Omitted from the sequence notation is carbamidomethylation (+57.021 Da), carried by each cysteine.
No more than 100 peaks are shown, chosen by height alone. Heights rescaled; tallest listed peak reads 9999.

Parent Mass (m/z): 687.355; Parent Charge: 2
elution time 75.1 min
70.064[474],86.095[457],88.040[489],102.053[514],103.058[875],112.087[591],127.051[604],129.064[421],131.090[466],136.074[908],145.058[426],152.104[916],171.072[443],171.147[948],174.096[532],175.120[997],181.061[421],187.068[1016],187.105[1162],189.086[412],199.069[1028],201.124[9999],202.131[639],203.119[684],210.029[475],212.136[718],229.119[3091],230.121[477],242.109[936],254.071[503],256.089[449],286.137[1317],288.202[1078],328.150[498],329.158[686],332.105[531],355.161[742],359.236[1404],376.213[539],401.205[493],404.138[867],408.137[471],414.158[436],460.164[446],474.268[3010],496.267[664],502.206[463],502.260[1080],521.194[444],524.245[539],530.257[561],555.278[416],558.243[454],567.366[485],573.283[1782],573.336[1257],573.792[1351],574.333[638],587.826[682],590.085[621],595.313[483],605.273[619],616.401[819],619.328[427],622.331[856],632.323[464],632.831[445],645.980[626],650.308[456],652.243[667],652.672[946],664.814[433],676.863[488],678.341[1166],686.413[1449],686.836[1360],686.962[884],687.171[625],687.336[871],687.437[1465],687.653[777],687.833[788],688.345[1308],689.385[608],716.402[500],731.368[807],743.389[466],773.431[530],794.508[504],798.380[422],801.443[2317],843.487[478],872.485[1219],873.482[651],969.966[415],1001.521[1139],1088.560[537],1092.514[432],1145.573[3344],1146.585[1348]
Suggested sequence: DIGSEADLVDALR (prob. 0.90)
Intensity explained: 44% | Backbone bonds with an ion: 10 of 12 | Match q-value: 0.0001 | Measured neutral mass: 1372.695 Da | Order not shown by the fragments: D1-I2, D7-L8
Peaks accounted for: 86.095: immonium L/I, 88.040: a(1), 102.053: immonium E, 112.087: immonium R-NH3, 175.120: y(1), 201.124: a(2), 229.119: b(2), 230.121: b(2) isotope, 286.137: b(3), 288.202: y(2), 355.161: b(4)-H2O, 359.236: y(3), 474.268: y(4), 502.206: b(5), 573.283: y(11)++, 573.336: y(5), 678.341: precursor-H2O++, 801.443: y(7), 872.485: y(8), 873.482: y(8) isotope, 1001.521: y(9), 1088.560: y(10), 1145.573: y(11), 1146.585: y(11) isotope

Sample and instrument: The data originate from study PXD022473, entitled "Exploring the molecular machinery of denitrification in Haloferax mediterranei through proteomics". Species of origin: Haloferax mediterranei ATCC 33500. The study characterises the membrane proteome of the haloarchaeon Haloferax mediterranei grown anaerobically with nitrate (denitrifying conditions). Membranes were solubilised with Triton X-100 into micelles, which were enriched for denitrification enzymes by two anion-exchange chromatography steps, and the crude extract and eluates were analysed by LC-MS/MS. Proteolysis: trypsin. MS2 fragmentation method: CID.